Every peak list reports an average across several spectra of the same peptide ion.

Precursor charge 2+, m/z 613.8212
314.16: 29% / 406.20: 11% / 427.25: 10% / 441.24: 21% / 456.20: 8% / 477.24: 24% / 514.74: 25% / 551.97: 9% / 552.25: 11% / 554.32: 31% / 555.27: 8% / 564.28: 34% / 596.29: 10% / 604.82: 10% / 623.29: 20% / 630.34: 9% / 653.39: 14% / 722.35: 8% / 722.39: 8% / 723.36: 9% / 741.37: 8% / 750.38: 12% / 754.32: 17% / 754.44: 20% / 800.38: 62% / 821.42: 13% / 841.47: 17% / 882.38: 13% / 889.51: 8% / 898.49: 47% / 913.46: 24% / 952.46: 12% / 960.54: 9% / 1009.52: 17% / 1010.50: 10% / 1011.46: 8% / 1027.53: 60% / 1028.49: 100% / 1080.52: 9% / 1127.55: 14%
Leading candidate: VVDLWHAMQK
Confidence in the match: 99%
Modified residues: none
Chemical formula: C56H87N15O14S
Calculated monoisotopic mass: 1225.6278 Da
Bond coverage: 8 of 9
Order not shown by the fragments: W5-H6
Identified fragments: 314.16 b3; 406.20 y3; 427.25 b4; 477.24 y4; 514.74 y8++; 552.25 internal DLWH; 555.27 y9-H2O++; 564.28 y9++; 722.39 a6; 750.38 b6; 800.38 y6; 821.42 b7; 913.46 y7; 952.46 b8; 1011.46 y8-NH3; 1028.49 y8; 1080.52 b9; 1127.55 y9

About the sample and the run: The sample originates from Zea mays. Fragment ions were generated by CID.